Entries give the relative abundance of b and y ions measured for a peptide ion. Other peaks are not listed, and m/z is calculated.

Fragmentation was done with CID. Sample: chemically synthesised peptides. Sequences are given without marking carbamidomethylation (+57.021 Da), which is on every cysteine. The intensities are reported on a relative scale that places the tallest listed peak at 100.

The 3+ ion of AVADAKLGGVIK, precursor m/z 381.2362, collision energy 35
171.113 11 "b_2"
335.200 1 "b_7^2"
357.177 3 "b_4"
393.266 12 "y_8^2"
450.779 4 "y_9^2"
486.298 100 "y_10^2"
535.832 3 "y_11^2"

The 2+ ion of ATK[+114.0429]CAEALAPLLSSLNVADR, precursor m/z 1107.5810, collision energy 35
361.183 2 "y_3"
415.230 2 "b_3"
574.294 4 "y_5"
575.261 3 "b_4"
628.354 1 "y_12^2"
646.298 3 "b_5"
687.378 3 "y_6"
774.410 9 "y_7"
775.340 9 "b_6"
820.454 2 "y_16^2"
820.937 1 "b_15^2"
846.377 10 "b_7"
861.442 22 "y_8"
959.461 24 "b_8"
974.527 8 "y_9"
1020.525 2 "b_19^2"
1021.539 5 "y_18^2"
1030.499 57 "b_9"
1072.062 2 "y_19^2"
1087.611 2 "y_10"
1184.663 100 "y_11"
1240.635 4 "b_11"
1255.700 49 "y_12"
1353.719 10 "b_12"
1368.785 17 "y_13"
1439.822 13 "y_14"
1440.752 13 "b_13"
1568.864 5 "y_15"
1639.901 4 "y_16"
1640.868 6 "b_15"
1799.932 3 "y_17"
1853.979 4 "b_17"

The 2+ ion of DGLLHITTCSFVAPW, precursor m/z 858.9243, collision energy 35
302.150 51 "y_2"
373.187 20 "y_3"
472.255 1 "y_4"
619.324 2 "y_5"
623.300 2 "b_11^2"
649.367 2 "b_6"
672.834 4 "b_12^2"
706.356 3 "y_6"
708.353 6 "b_13^2"
750.414 4 "b_7"
756.879 11 "b_14^2"
967.434 2 "y_8"
1011.493 5 "b_9"
1098.525 3 "b_10"
1245.593 5 "b_11"
1344.662 37 "b_12"
1415.699 100 "b_13"

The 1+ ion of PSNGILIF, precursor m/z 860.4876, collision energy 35
299.135 4 "b_3"
356.156 8 "b_4"
469.241 29 "b_5"
582.325 52 "b_6"
676.403 3 "y_6"
695.409 100 "b_7"

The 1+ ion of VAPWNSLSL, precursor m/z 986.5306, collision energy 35
533.293 2 "y_5"
568.288 1 "b_5"
655.320 3 "b_6"
768.404 22 "b_7"
816.425 100 "y_7"
855.436 9 "b_8"

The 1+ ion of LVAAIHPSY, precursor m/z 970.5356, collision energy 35
355.234 4 "b_4"
366.166 3 "y_3"
468.318 7 "b_5"
503.225 11 "y_4"
605.377 100 "b_6"
616.309 3 "y_5"
687.346 4 "y_6"
702.430 5 "b_7"
758.383 8 "y_7"
789.462 23 "b_8"

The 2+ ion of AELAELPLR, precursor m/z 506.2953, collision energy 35
175.119 2 "y_1"
201.087 30 "b_2"
314.171 32 "b_3"
385.256 82 "y_3"
406.255 43 "y_7^2"
470.777 3 "y_8^2"
498.340 43 "y_4"
514.251 9 "b_5"
627.382 100 "y_5"
698.420 60 "y_6"
811.504 57 "y_7"
837.472 3 "b_8"

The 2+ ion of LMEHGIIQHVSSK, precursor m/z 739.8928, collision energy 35
234.145 4 "y_2"
245.132 2 "b_2"
321.177 27 "y_3"
374.174 2 "b_3"
397.715 2 "b_7^2"
420.245 13 "y_4"
484.780 7 "y_9^2"
511.233 22 "b_4"
530.274 17 "b_9^2"
553.309 88 "y_10^2"
557.304 30 "y_5"
568.255 19 "b_5"
579.808 21 "b_10^2"
617.831 33 "y_11^2"
623.324 16 "b_11^2"
666.840 25 "b_12^2"
681.339 47 "b_6"
683.351 20 "y_12^2"
685.363 30 "y_6"
794.423 32 "b_7"
798.447 67 "y_7"
911.531 24 "y_8"
922.482 32 "b_8"
968.552 100 "y_9"
1059.540 25 "b_9"
1105.611 25 "y_10"
1158.609 49 "b_10"
1234.654 8 "y_11"
1245.641 8 "b_11"
1332.673 2 "b_12"

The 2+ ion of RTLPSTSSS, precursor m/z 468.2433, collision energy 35
193.082 22 "y_2"
280.114 11 "y_3"
371.240 100 "b_3"
372.206 33 "b_7^2"
415.722 56 "b_8^2"
555.325 22 "b_5"
565.246 89 "y_6"
656.373 44 "b_6"
743.405 78 "b_7"
830.437 44 "b_8"

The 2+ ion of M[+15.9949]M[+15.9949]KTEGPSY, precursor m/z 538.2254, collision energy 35
182.081 13 "y_1"
269.113 7 "y_2"
295.078 17 "b_2"
366.166 23 "y_3"
391.190 1 "y_7^2"
404.172 13 "b_7^2"
423.187 32 "y_4"
447.688 100 "b_8^2"
464.708 1 "y_8^2"
524.221 8 "b_4"
552.230 4 "y_5"
653.263 46 "b_5"
710.285 20 "b_6"
781.373 44 "y_7"
807.338 1 "b_7"
894.370 10 "b_8"
928.408 4 "y_8"

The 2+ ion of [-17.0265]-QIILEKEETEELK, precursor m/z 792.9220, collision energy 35
260.197 14 "y_2"
338.207 28 "b_3"
389.239 6 "y_3"
451.292 15 "b_4"
503.259 14 "y_8^2"
518.282 7 "y_4"
567.780 8 "y_9^2"
580.334 7 "b_5"
619.330 27 "y_5"
624.322 42 "y_10^2"
663.327 2 "b_11^2"
680.864 23 "y_11^2"
708.429 2 "b_6"
748.372 32 "y_6"
837.472 14 "b_7"
877.415 81 "y_7"
966.514 14 "b_8"
1005.510 100 "y_8"
1067.562 4 "b_9"
1134.552 58 "y_9"
1196.604 8 "b_10"
1247.637 18 "y_10"
1325.647 20 "b_11"
1438.731 8 "b_12"